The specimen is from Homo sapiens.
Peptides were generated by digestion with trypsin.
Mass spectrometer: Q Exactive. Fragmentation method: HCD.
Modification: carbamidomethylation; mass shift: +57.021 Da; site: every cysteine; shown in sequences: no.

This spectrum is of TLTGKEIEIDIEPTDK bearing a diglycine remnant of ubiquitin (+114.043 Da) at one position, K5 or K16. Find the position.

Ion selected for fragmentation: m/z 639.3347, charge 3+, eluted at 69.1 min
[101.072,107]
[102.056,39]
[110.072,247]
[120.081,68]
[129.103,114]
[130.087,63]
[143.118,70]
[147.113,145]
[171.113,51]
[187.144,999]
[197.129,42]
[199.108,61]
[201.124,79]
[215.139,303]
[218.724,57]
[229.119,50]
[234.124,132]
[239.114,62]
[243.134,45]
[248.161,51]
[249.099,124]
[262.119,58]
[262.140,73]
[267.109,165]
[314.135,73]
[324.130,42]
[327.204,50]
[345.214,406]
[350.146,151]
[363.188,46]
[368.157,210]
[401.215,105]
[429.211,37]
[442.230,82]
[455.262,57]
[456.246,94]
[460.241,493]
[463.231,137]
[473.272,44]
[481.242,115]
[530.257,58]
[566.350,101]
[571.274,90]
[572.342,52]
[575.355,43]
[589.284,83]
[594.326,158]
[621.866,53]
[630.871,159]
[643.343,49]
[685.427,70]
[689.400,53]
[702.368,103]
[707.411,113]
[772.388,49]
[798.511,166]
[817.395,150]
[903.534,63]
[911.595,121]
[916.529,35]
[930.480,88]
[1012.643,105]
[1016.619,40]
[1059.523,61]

K5 is the site: TLTGK(gg)EIEIDIEPTDK. Looking at y1 at 147.113, y4 at 460.241 and y7 at 817.395, the match is with K5, not with K16.

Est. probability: 99%
Marked peaks: 102.056 is imm. E, 129.103 is y1-H2O, 130.087 is y1-NH3, 147.113 is y1, 187.144 is a2, 197.129 is b2-H2O, 215.139 is b2, 262.140 is y2, 314.135 is PTD internal, 363.188 is y3, 401.215 is TGK(gg) internal, 429.211 is GK(gg)E internal, 442.230 is y4-H2O, 460.241 is y4, 530.257 is TGK(gg)E internal, 571.274 is y5-H2O, 589.284 is y5, 702.368 is y6, 817.395 is y7, 930.480 is y8, 1059.523 is y9